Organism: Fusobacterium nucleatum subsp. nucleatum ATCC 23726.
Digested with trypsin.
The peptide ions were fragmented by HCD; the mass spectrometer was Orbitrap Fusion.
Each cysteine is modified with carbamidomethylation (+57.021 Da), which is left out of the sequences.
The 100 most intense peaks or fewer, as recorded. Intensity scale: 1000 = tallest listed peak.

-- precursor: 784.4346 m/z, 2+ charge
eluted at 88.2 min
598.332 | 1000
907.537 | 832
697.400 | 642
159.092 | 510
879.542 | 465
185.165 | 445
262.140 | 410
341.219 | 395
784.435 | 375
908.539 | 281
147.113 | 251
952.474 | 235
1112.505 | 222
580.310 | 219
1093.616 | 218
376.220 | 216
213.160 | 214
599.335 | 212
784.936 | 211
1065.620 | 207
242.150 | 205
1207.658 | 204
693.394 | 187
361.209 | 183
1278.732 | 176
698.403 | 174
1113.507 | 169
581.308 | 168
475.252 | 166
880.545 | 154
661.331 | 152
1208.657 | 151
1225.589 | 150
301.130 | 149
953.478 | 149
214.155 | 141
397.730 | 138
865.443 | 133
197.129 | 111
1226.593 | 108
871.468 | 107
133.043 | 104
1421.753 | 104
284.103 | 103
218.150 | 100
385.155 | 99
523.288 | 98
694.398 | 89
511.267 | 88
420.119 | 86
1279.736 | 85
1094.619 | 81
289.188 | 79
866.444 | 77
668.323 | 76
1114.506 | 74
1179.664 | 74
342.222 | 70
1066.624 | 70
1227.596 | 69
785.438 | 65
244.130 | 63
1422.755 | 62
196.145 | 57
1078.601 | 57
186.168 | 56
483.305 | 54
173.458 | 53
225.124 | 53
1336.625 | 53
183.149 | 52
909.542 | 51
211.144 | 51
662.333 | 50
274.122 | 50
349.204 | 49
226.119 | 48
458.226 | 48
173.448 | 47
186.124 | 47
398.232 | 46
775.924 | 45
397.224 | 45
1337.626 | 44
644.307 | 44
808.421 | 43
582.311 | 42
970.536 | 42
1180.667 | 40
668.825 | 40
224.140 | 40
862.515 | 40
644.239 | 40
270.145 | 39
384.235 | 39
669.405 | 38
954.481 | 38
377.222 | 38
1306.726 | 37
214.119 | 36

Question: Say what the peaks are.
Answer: 147.113 = y1; 159.092 = immonium W; 183.149 = internal PI-CO; 186.124 = internal NV-CO; 197.129 = internal VP; 211.144 = internal PI; 214.119 = internal NV; 244.130 = y2-H2O; 262.140 = y2; 301.130 = internal WN; 349.204 = b7++; 361.209 = y3; 384.235 = b4; 397.224 = internal PIW; 397.730 = b8++; 398.232 = b8++ M+1; 458.226 = y4-NH3; 475.252 = y4; 483.305 = b5; 511.267 = internal PIWN; 598.332 = b6; 599.335 = b6 M+1; 644.307 = y5-NH3; 661.331 = y5; 662.333 = y5 M+1; 669.405 = a7; 697.400 = b7; 698.403 = b7 M+1; 775.924 = precursor-NH3++; 784.435 = precursor++; 784.936 = precursor++ M+1; 785.438 = precursor++ M+2; 871.468 = y7; 879.542 = a9; 880.545 = a9 M+1; 907.537 = b9; 908.539 = b9 M+1; 909.542 = b9 M+2; 970.536 = y8; 1065.620 = a10; 1066.624 = a10 M+1; 1093.616 = b10; 1094.619 = b10 M+1; 1179.664 = a11; 1180.667 = a11 M+1; 1207.658 = b11; 1208.657 = b11 M+1; 1278.732 = a12; 1279.736 = a12 M+1; 1306.726 = b12; 1421.753 = b13; 1422.755 = b13 M+1

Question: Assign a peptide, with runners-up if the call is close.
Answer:
1. RGVAVDVPIWNVDK (prob. 99%)
Likely co-fragmented peptide: VIQLCSGDLGFSAAK, 2+, precursor 783.40. Ions: 213.160 = b2; 218.150 = y2; 289.188 = y3; 341.219 = b3; 376.220 = y4; 523.288 = y5; 580.310 = y6; 693.394 = y7; 808.421 = y8; 865.443 = y9; 952.474 = y10; 1112.505 = y11; 1225.589 = y12